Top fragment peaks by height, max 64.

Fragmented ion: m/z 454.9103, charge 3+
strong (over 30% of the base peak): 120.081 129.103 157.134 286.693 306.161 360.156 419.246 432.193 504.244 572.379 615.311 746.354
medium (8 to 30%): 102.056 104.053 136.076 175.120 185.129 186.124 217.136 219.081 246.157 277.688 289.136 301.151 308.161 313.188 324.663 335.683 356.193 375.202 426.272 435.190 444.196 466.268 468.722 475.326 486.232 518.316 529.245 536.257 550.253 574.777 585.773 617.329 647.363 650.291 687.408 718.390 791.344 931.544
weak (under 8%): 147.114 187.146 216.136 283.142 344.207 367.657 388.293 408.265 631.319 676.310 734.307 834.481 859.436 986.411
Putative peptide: GKDMPFDPSKIK
Probability: 0.99
Not ruled out: none in contention
Error: +5.7 ppm
Cleavages seen: 9 of 11
Source protein: Periplasmic [NiFe] hydrogenase large subunit (hysA, Q72AS3)
Location: 270-281
Precursor neutral mass: 1361.709 Da
Order not fixed by the main ion series: G1-K2, K10-I11
Explained peaks:
- y(5), 572.379
- y(1)-H2O, 129.103
- F immonium, 120.081
- y(5)^2, 286.693
- b(4), 432.193
- internal PFD, 360.156
- b(5), 529.245
- y(6), 687.408
- y(8)^2, 466.268
- y(4), 475.326
- internal PSKI, 426.272
- M immonium, 104.053
- internal PSK, 313.188
- y(5)-H2O^2, 277.688
- b(3), 301.151
- b(2), 186.124
- b(7), 791.344
- y(7), 834.481
- y(6)^2, 344.207
- y(1), 147.114
- b(3)-H2O, 283.142
- b(6), 676.310
- y(3), 388.293

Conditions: Species listed for the study: Nitratidesulfovibrio vulgaris str. Hildenborough and Methanococcus maripaludis S2. Recorded for this sample: material: whole cells; medium: CCMA medium, anaerobic, 37 °C; time: stationary phase. Digest: trypsin. Fragmentation: HCD; instrument: Orbitrap Exploris 480.